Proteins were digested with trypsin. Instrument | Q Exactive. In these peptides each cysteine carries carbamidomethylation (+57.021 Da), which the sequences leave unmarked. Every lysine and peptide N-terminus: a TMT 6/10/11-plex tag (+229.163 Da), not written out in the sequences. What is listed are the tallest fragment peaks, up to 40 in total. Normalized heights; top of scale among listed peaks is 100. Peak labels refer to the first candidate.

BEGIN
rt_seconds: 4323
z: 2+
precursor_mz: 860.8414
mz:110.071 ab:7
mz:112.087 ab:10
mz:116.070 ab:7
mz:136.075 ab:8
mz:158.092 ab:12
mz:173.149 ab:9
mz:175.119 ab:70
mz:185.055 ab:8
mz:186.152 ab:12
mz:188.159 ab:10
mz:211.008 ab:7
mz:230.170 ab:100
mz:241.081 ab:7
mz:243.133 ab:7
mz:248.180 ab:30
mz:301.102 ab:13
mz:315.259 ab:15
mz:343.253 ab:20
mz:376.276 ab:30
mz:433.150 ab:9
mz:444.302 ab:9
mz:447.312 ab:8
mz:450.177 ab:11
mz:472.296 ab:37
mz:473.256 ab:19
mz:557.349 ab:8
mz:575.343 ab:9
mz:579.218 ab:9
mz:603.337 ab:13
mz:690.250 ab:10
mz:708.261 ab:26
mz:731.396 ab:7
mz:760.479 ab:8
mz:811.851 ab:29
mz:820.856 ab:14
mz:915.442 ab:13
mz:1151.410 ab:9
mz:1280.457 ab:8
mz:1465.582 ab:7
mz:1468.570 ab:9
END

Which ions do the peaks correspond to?
112.087 = Imm-R-NH3, 158.092 = y1-NH3+, 175.119 = y1+, 230.170 = cleaved tag, 315.259 = a1+, 343.253 = b1+, 433.150 = y3-NH3+, 444.302 = a2+, 450.177 = y3+, 472.296 = b2+, 575.343 = a3+, 579.218 = y4+, 603.337 = b3+, 690.250 = y5-H2O+, 708.261 = y5+, 731.396 = b4+, 811.851 = precursor-H3PO4++, 915.442 = b6-H3PO4+, 1151.410 = y9-H3PO4+, 1280.457 = y10-H3PO4+

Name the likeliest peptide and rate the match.
#1 LEMQS(ph)DEECDR [99%]

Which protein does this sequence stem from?
Zinc finger protein Helios (IKZF2, Q9UKS7), residues 52 to 62.

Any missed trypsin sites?
None present.

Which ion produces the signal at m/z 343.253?
The ion observed at m/z 343.253 is b1+. It represents the first residue (L), charge 1+.